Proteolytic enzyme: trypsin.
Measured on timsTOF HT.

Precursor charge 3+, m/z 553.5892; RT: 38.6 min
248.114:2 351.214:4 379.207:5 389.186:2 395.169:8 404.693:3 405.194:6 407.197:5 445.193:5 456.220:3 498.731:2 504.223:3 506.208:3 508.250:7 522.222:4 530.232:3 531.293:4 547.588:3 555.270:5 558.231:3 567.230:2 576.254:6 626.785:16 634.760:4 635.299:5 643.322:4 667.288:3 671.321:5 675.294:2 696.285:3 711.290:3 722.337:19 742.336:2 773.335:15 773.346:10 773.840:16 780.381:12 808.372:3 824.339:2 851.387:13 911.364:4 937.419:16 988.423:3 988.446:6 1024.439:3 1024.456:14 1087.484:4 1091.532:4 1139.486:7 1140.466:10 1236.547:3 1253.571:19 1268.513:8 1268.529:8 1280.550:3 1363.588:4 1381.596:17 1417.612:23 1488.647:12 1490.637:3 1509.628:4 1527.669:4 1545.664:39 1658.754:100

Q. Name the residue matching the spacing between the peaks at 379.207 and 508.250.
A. The gap equals 129.043 and corresponds to glutamate (E), which has a residue mass of 129.043.

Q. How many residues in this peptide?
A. Residues: 14.

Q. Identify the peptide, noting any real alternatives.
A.
* LGAHEYHESIDEMK: high

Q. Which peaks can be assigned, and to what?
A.
mz,ion
351.214,a4
379.207,b4
389.186,y3-H2O
395.169,internal GAHE
404.693,b7++
407.197,y3
445.193,internal ESID
508.250,b5
522.222,y4
547.588,prec-H2O+++
567.230,internal HEYH
576.254,y9++
626.785,b11++
635.299,y5
643.322,a6
671.321,b6
722.337,y6
773.335,y13++
773.840,y13++ 13C
780.381,a7
808.372,b7
851.387,y7
937.419,b8
988.446,y8
1024.456,b9
1280.550,y10
1363.588,b12-H2O
1381.596,b12
1417.612,y11
1488.647,y12
1527.669,y13-H2O
1545.664,y13
1658.754,prec

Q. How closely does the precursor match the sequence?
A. The error is +3.1 ppm relative to the theoretical m/z of 553.5875.